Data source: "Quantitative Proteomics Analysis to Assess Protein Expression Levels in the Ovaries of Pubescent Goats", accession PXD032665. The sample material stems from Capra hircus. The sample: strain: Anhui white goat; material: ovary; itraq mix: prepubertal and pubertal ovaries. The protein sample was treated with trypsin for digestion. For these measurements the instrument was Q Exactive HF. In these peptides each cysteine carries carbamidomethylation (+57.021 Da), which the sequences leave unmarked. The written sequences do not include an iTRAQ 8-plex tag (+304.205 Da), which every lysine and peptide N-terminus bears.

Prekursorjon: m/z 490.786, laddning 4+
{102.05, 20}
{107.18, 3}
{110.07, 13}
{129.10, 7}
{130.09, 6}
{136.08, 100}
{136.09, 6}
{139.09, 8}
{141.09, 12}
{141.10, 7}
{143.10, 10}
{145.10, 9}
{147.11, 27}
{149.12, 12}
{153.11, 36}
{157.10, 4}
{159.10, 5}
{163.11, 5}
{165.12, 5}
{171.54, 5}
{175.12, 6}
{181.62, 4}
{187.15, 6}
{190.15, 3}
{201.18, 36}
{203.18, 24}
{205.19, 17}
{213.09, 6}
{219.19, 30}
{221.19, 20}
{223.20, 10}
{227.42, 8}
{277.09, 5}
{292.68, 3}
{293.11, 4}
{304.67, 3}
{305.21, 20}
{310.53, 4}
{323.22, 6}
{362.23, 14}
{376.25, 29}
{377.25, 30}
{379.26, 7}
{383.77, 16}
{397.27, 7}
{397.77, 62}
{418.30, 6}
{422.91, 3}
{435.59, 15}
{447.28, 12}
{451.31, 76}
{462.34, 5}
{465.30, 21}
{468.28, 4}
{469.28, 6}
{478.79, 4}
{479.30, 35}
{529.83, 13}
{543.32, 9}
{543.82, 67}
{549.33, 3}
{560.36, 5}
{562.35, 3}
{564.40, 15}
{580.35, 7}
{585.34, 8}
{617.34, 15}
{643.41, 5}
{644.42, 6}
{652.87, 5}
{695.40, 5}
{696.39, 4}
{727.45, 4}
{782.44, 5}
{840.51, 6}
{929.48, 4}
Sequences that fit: {"GKYEM[+15.9949]YLK": "very strong"}
Chemical formula: C69[13C]21H146N19[15N]3O23S; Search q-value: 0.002; Residues whose order the peaks leave open: none
Matched peaks: 102.05 (imm(E)) | 136.08 (imm(Y)) | 305.21 (intact tag) | 362.23 (b1) | 397.77 (b2 2+) | 451.31 (y1) | 479.30 (b3 2+) | 543.82 (b4 2+) | 564.40 (y2) | 617.34 (b5 2+)